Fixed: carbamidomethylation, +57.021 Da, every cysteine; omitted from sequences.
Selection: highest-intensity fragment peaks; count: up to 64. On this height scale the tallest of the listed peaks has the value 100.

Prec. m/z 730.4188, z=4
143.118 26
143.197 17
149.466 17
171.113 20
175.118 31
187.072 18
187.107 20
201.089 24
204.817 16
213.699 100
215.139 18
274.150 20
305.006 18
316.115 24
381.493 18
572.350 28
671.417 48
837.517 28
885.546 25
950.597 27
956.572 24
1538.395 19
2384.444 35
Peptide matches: {"VAGTGKPLLIVAEDVEGEALATLVVNAIR": "90%"}
Modifications: none | Monoisotopic mass: 2917.6488 Da | Explained intensity: 47% | Backbone bonds with an ion: 7 of 28 | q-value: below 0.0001 | Protein: Chaperonin GroEL 1 (groEL1, P9WPE9) | Neutral mass: 2917.646 Da
Annotated peaks: 671.42 (y6), 175.12 (y1), 572.35 (y5), 837.52 (b9), 950.60 (b10), 143.12 (a2), 885.55 (y8), 316.12 (int(AED)), 171.11 (b2), 187.07 (int(EG)), 215.14 (int(TL))

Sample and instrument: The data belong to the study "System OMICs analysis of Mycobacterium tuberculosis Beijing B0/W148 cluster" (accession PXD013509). The sample was taken from Mycobacterium tuberculosis. Proteogenomic and multi-omics characterisation of Mycobacterium tuberculosis strain RUS_B0, a representative of the Beijing B0/W148 cluster, compared with reference strain H37Rv. Label-free proteomics of cultured cells was combined with genome and RNA-seq data to find expression differences, correct gene start sites and identify new genes; the H37Rv proteome came from a separate dataset. Recorded for this sample: material: cells; medium: Middlebrook 7H9 with OADC; extract: whole-cell lysate, in-gel trypsin digest. Digestion protease: trypsin. Acquired on Q Exactive.